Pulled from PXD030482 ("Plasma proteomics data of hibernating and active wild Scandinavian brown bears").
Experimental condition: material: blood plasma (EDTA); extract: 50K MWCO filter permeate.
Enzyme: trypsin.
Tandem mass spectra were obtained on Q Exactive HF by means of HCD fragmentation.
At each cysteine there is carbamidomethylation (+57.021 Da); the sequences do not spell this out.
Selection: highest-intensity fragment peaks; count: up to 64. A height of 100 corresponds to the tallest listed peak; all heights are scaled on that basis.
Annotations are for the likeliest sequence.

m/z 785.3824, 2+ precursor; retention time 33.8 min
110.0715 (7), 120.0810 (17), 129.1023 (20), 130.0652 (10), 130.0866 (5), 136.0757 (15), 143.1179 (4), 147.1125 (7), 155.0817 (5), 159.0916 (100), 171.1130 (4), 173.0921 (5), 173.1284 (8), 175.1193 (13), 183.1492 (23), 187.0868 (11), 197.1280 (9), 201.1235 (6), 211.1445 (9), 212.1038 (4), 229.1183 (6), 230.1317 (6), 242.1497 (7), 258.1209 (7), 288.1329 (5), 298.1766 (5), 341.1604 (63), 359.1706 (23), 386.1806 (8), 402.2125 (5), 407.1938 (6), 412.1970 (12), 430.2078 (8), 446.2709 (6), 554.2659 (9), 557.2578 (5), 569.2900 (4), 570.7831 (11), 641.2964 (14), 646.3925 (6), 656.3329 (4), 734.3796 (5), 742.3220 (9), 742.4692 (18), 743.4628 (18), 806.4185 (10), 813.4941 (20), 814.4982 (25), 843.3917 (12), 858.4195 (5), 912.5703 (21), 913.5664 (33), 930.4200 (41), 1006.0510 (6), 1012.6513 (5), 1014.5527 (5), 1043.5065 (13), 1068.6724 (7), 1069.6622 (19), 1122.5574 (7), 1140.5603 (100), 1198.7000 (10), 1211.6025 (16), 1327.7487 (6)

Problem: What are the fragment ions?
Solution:
mz,ion
147.1125,y1+ +K
407.1938,y3+ +ME
554.2659,y4+ +F
641.2964,y5+ +S
843.3917,y7+ +TT
930.4200,y8+ +S
1043.5065,y9+ +I
1140.5603,y10+ +P
570.7831,y10++
1211.6025,y11+ +A
173.0921,b2+ +AT
359.1706,b3+ +W
430.2078,b4+ +A
129.1023,y1-H2O+
130.0866,y1-NH3+
1122.5574,y10-H2O+
155.0817,b2-H2O+
341.1604,b3-H2O+
412.1970,b4-H2O+
402.2125,a4+
173.1284,IS-CO internal
183.1492,PI-CO internal
201.1235,IS internal
211.1445,PI internal
258.1209,WA internal
288.1329,TW internal
298.1766,PIS internal
120.0810,immonium F
159.0916,immonium W

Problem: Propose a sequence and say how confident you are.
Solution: ATWAPISTTSFMEK
Match confidence: 99%

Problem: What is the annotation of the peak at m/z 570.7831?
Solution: m/z 570.7831 represents y10++, namely the last 10 residues (PISTTSFMEK), charge 2+.

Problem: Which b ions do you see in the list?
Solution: b2, b3 and b4.

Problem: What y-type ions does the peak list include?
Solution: y1, y3, y4, y5, y7, y8, y9, y10 and y11.

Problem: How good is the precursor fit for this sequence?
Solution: From the calculated m/z, 785.3845, an error of -2.7 ppm follows.